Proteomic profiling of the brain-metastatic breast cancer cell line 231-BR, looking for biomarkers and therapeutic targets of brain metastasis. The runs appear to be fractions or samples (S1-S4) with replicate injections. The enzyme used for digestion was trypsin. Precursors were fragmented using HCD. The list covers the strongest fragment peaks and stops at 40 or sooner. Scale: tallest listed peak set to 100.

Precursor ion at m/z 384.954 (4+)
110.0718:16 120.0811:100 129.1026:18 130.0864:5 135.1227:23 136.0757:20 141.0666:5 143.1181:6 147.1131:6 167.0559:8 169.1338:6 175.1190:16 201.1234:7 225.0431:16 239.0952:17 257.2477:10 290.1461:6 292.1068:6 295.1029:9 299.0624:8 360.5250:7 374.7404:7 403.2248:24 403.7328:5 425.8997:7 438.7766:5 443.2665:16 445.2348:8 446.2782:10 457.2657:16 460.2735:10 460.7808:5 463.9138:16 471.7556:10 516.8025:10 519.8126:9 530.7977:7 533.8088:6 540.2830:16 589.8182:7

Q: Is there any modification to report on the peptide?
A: No.

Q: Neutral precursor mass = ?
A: Applying (m/z − 1.00728) × 4 yields 1535.787 Da.

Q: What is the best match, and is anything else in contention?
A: FGGPVHHQAQRFR
P(correct): 99%
Also possible: -

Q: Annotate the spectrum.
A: 120.0811 -> immonium F, 403.2248 -> y6^2, 463.9138 -> y12^3, 175.1190 -> y1, 110.0718 -> immonium H, 540.2830 -> y8^2, 471.7556 -> y7^2, 589.8182 -> y9^2, 360.5250 -> y8^3, 425.8997 -> y10^3

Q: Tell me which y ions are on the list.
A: y1, y6, y7, y8, y9, y10 and y12.

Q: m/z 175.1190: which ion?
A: m/z: 175.1190 | Ion: y1 | Description: the last residue (R), charge 1+